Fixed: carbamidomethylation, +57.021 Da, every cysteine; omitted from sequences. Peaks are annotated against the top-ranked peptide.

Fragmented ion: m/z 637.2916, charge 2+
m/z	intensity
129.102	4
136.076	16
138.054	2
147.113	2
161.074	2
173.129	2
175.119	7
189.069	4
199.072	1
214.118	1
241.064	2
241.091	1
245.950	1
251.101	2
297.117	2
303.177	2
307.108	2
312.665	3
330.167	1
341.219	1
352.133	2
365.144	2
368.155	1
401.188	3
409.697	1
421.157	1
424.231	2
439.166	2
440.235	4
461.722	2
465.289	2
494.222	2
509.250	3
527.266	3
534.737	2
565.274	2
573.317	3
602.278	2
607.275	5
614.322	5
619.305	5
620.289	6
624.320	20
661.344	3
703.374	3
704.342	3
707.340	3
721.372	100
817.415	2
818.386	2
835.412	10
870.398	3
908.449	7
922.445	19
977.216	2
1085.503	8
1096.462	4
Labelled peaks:
175.12,y1
303.18,y3
440.24,y4
527.27,y5
624.32,y6
312.67,y6++
721.37,y7
835.41,y8
922.45,y9
461.72,y9++
1085.50,y10
189.07,b2
352.13,b3
439.17,b4
509.25,y5-H2O
704.34,y7-NH3
817.42,y8-H2O
818.39,y8-NH3
409.70,y8-NH3++
534.74,y10-NH3++
421.16,b4-H2O
161.07,a2
251.10,int(YS)
365.14,int(YSN)
136.08,imm(Y)
Potential peptides:
#1 GMYSNPPSHGAR (0.99)
PTMs: none | Elemental formula: C53H80N18O17S | Error: +1.3 ppm | Bonds covered: 9 of 11 | Neutral mass: 1272.569 Da | Stretches of unproven order: G1-M2, G10-A11

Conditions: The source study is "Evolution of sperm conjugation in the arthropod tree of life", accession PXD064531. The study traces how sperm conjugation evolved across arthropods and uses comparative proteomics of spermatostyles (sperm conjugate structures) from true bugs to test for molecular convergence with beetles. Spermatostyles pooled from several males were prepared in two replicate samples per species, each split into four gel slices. Proteolysis: trypsin. The instrument used was Orbitrap Fusion Lumos.